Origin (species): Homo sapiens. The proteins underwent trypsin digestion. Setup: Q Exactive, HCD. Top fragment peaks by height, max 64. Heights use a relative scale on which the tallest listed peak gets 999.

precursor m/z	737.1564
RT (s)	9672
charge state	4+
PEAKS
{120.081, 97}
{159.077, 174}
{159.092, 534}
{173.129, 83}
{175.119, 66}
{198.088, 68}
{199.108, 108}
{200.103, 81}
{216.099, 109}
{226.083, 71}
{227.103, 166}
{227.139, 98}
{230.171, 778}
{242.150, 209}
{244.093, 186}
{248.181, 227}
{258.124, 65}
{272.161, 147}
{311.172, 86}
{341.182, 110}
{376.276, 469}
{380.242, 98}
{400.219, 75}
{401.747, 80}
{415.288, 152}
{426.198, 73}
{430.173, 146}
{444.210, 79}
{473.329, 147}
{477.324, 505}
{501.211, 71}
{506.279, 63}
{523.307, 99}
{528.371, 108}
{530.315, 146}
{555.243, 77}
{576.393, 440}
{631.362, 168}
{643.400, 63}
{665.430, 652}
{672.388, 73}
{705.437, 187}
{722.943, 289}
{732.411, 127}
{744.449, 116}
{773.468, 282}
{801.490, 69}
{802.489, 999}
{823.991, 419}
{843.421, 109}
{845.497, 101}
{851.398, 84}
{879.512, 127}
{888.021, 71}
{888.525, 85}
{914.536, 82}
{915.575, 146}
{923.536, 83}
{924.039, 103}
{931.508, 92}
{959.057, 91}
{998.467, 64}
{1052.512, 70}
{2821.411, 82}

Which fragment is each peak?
{"159.077": "b(2)", "159.092": "immonium W", "198.088": "QS-H2O internal", "199.108": "PE-CO internal", "200.103": "AQ internal", "216.099": "QS internal", "226.083": "NE-H2O internal", "227.103": "PE internal", "230.171": "cleaved tag", "242.150": "LQ internal", "244.093": "NE internal", "258.124": "WA internal", "272.161": "b(3)", "376.276": "y(1)", "400.219": "b(4)", "401.747": "y(5)²⁺", "415.288": "GK(+229.16) internal", "430.173": "NEW internal", "444.210": "SINE internal", "477.324": "y(2)", "501.211": "NEWA internal", "528.371": "GK(+229.16)L internal", "530.315": "DGK(+229.16) internal", "576.393": "y(3)", "631.362": "TDGK(+229.16) internal", "643.400": "DGK(+229.16)L internal", "665.430": "y(8)²⁺", "705.437": "y(4)", "722.943": "y(9)²⁺", "773.468": "y(10)²⁺", "802.489": "y(5)", "823.991": "y(11)²⁺", "843.421": "b(8)", "879.512": "y(12)-NH3²⁺", "888.021": "y(12)²⁺", "888.525": "y(12)²⁺ M+1", "914.536": "y(13)-H2O²⁺", "915.575": "y(6)", "923.536": "y(13)²⁺", "924.039": "y(13)²⁺ M+1", "959.057": "y(14)²⁺"}

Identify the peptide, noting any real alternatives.
SALQSINEWAAQTTDGK(+229.16)LPEVTK(+229.16), very high

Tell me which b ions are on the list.
b2, b3, b4 and b8.

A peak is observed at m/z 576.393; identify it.
At m/z 576.393: y(3), corresponding to the last 3 residues (VTK), charge 1+.